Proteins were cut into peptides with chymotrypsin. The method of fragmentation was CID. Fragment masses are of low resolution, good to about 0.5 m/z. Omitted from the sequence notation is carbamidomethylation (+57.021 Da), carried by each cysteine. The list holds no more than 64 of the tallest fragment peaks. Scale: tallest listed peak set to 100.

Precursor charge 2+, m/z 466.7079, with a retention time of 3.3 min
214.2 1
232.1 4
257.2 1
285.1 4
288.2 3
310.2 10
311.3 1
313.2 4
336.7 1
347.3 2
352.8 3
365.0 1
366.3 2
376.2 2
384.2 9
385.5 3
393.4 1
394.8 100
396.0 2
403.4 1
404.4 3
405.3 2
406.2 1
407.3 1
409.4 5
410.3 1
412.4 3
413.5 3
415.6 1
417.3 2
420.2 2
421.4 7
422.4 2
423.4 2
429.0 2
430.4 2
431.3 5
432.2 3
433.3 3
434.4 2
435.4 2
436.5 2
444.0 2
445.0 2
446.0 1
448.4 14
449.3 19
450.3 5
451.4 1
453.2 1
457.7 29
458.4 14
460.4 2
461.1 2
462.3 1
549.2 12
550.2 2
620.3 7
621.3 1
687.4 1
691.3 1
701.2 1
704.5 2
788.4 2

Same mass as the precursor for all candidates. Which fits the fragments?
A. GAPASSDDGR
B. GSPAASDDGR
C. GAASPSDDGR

Answer: B (GSPAASDDGR). Matches (b and y ions) = 6 for A, 12 for B and 6 for C.

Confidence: 0.99
Fragment assignments: y2 (232.1); a4 (285.1); b4 (313.2); b5 (384.2); y8^2 (394.8); parent-18^2 (457.7); y5 (549.2); y5 M+1 (550.2); y6 (620.3); y6 M+1 (621.3); y8 (788.4)